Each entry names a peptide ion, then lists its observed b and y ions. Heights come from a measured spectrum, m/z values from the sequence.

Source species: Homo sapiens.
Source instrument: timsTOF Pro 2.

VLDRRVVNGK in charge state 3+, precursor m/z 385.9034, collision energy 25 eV
318.177 : 622 (y3+)
320.698 : 999 (b5++)
328.187 : 540 (b3+)
370.232 : 949 (b6++)
414.762 : 792 (y7++)
417.246 : 396 (y4+)
476.788 : 628 (b8++)
484.288 : 565 (b4+)
505.299 : 836 (b9++)
516.314 : 446 (y5+)
528.817 : 609 (y9++)
640.389 : 415 (b5+)
672.415 : 232 (y6+)
739.457 : 622 (b6+)

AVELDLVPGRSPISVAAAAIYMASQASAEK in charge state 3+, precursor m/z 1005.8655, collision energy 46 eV
276.155 : 141 (y2+)
300.155 : 288 (b3+)
347.193 : 241 (y3+)
413.239 : 263 (b4+)
434.225 : 476 (y4+)
505.262 : 277 (y5+)
528.266 : 196 (b5+)
599.792 : 277 (y11++)
617.843 : 462 (b12++)
633.320 : 174 (y6+)
635.311 : 55 (y12++)
641.350 : 814 (b6+)
717.901 : 313 (b14++)
720.352 : 454 (y7+)
740.419 : 581 (b7+)
767.435 : 180 (b15++)
791.389 : 227 (y8+)
791.401 : 523 (y16++)
802.954 : 526 (b16++)
837.472 : 83 (b8+)
838.473 : 905 (b17++)
873.991 : 293 (b18++)
909.510 : 407 (b19++)
922.430 : 396 (y9+)
939.985 : 172 (y19++)
966.052 : 371 (b20++)
1047.583 : 213 (b21++)
1050.594 : 144 (b10+)
1085.493 : 999 (y10+)
1090.062 : 246 (y22++)
1113.104 : 213 (b22++)
1137.626 : 108 (b11+)
1138.589 : 385 (y23++)
1188.123 : 138 (y24++)
1198.577 : 335 (y11+)
1244.665 : 219 (y25++)
1269.614 : 567 (y12+)
1291.686 : 224 (b26++)
1302.178 : 210 (y26++)
1340.651 : 177 (y13+)
1347.763 : 177 (b13+)
1358.721 : 418 (y27++)
1411.689 : 125 (y14+)
1482.726 : 158 (y15+)
1533.864 : 274 (b15+)
1581.794 : 69 (y16+)
1675.938 : 136 (b17+)

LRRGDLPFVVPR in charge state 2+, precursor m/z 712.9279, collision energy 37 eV
272.172 : 373 (y2+)
470.309 : 547 (y4+)
598.342 : 706 (b5+)
714.430 : 999 (y6+)
827.514 : 711 (y7+)
942.541 : 313 (y8+)
955.547 : 244 (b8+)
999.562 : 184 (y9+)
1054.616 : 239 (b9+)
1155.663 : 209 (y10+)

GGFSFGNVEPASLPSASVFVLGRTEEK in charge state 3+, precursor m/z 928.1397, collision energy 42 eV
203.103 : 55 (y3++)
276.155 : 677 (y2+)
349.151 : 505 (b4+)
496.219 : 416 (b5+)
539.798 : 572 (y9++)
553.241 : 344 (b6+)
719.368 : 261 (y6+)
760.409 : 444 (y14++)
766.352 : 344 (b8+)
832.452 : 511 (y7+)
860.467 : 888 (y16++)
895.394 : 583 (b9+)
931.521 : 560 (y8+)
944.512 : 749 (y18++)
1009.034 : 999 (y19++)
1063.484 : 255 (b11+)
1115.589 : 472 (y21++)
1144.100 : 805 (y22++)
1217.634 : 533 (y23++)
1261.150 : 439 (y24++)
1263.600 : 505 (b13+)
1264.690 : 366 (y11+)

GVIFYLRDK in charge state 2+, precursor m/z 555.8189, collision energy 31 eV
531.325 : 999 (y4+)
580.313 : 668 (b5+)
693.397 : 129 (b6+)
694.388 : 247 (y5+)
841.457 : 623 (y6+)
954.541 : 208 (y7+)
964.525 : 690 (b8+)

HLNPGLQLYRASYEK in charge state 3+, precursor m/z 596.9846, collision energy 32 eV
251.150 : 381 (b2+)
260.137 : 357 (b5++)
276.155 : 426 (y2+)
365.193 : 220 (b3+)
439.219 : 275 (y3+)
462.246 : 446 (b4+)
519.267 : 477 (b5+)
526.251 : 292 (y4+)
597.288 : 326 (y5+)
632.352 : 161 (b6+)
664.354 : 340 (y11++)
675.867 : 364 (b12++)
712.880 : 999 (y12++)
753.389 : 306 (y6+)
757.399 : 834 (b13++)
760.410 : 233 (b7+)
769.902 : 374 (y13++)
821.920 : 498 (b14++)
826.444 : 333 (y14++)
873.494 : 244 (b8+)
916.452 : 93 (y7+)
1029.536 : 213 (y8+)
1157.595 : 168 (y9+)
1270.679 : 220 (y10+)
1424.753 : 113 (y12+)

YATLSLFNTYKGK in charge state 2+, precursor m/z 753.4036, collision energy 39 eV
235.108 : 779 (b2+)
336.155 : 407 (b3+)
449.239 : 436 (b4+)
495.293 : 709 (y4+)
536.271 : 308 (b5+)
596.340 : 395 (y5+)
649.356 : 459 (b6+)
710.383 : 895 (y6+)
796.424 : 343 (b7+)
857.452 : 999 (y7+)
970.536 : 349 (y8+)
1057.568 : 767 (y9+)
1170.652 : 436 (y10+)
1271.699 : 296 (y11+)
1302.673 : 447 (b11+)
1359.694 : 290 (b12+)

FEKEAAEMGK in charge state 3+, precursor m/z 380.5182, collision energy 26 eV
204.134 : 180 (y2+)
267.632 : 279 (b4++)
268.131 : 298 (y5++)
277.118 : 183 (b2+)
335.175 : 999 (y3+)
405.213 : 114 (b3+)
432.218 : 177 (y8++)
464.217 : 693 (y4+)
496.740 : 240 (y9++)
534.256 : 289 (b4+)
535.254 : 537 (y5+)
605.293 : 355 (b5+)
606.292 : 511 (y6+)
676.330 : 279 (b6+)
735.334 : 286 (y7+)
805.373 : 111 (b7+)

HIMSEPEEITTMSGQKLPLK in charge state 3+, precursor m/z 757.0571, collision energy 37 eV
251.150 : 999 (b2+)
357.250 : 999 (y3+)
382.191 : 440 (b3+)
470.334 : 701 (y4+)
501.294 : 620 (y9++)
551.818 : 658 (y10++)
598.265 : 341 (b5+)
598.429 : 360 (y5+)
602.342 : 763 (y11++)
700.315 : 701 (b12++)
723.405 : 391 (y13++)
783.509 : 559 (y7+)
824.361 : 447 (b7+)
836.453 : 999 (y15++)
870.541 : 211 (y8+)
900.974 : 714 (y16++)
944.490 : 732 (y17++)
953.403 : 652 (b8+)
956.961 : 751 (b17++)
1001.581 : 316 (y9+)
1005.487 : 589 (b18++)
1010.010 : 962 (y18++)
1066.487 : 323 (b9+)
1066.552 : 838 (y19++)
1102.629 : 360 (y10+)
1167.535 : 589 (b10+)
1203.677 : 366 (y11+)

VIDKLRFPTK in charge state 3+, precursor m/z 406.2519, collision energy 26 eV
345.213 : 564 (y3+)
445.285 : 970 (y7++)
492.282 : 621 (y4+)
502.798 : 657 (y8++)
559.340 : 999 (y9++)
648.383 : 728 (y5+)
761.467 : 571 (y6+)
889.562 : 657 (y7+)
1004.589 : 143 (y8+)

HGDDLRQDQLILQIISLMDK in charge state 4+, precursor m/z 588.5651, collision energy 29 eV
262.140 : 364 (y2+)
425.142 : 396 (b4+)
469.210 : 352 (b8++)
506.264 : 212 (y4+)
533.239 : 292 (b9++)
589.781 : 999 (b10++)
593.296 : 336 (y5+)
646.323 : 735 (b11++)
702.865 : 735 (b12++)
706.380 : 488 (y6+)
766.894 : 616 (b13++)
819.464 : 264 (y7+)
823.436 : 300 (b14++)
937.412 : 156 (b8+)
947.523 : 451 (y8+)
1045.557 : 420 (b18++)
1060.607 : 284 (y9+)
1532.782 : 228 (b13+)

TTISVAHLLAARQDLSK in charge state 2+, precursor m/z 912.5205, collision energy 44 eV
403.219 : 760 (b4+)
573.324 : 239 (b6+)
590.314 : 785 (y5+)
710.383 : 384 (b7+)
746.416 : 743 (y6+)
817.453 : 341 (y7+)
823.467 : 999 (b8+)
888.490 : 734 (y8+)
936.551 : 307 (b9+)
1001.574 : 768 (y9+)
1007.588 : 760 (b10+)
1114.658 : 393 (y10+)
1234.727 : 717 (b12+)

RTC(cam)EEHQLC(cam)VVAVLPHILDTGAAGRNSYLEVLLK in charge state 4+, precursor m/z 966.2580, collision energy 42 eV
471.198 : 743 (b7++)
472.349 : 792 (y4+)
527.740 : 475 (b8++)
607.756 : 378 (b9++)
657.290 : 688 (b10++)
676.272 : 335 (b5+)
706.824 : 835 (b11++)
742.343 : 920 (b12++)
791.877 : 999 (b13++)
796.444 : 804 (y15++)
848.419 : 719 (b14++)
910.499 : 609 (y17++)
965.475 : 932 (b16++)
967.041 : 652 (y18++)
1035.571 : 542 (y19++)
1084.097 : 451 (y20++)
1136.072 : 731 (b19++)
1140.639 : 573 (y21++)
1190.173 : 396 (y22++)
1214.504 : 177 (b9+)
1250.625 : 743 (b22++)
1275.226 : 536 (y24++)
1483.678 : 189 (b12+)

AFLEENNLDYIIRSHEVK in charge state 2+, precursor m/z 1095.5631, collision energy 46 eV
461.239 : 841 (b4+)
755.416 : 503 (y6+)
868.500 : 480 (y7+)
931.452 : 999 (b8+)
1046.479 : 598 (b9+)
1144.647 : 818 (y9+)
1372.758 : 409 (y11+)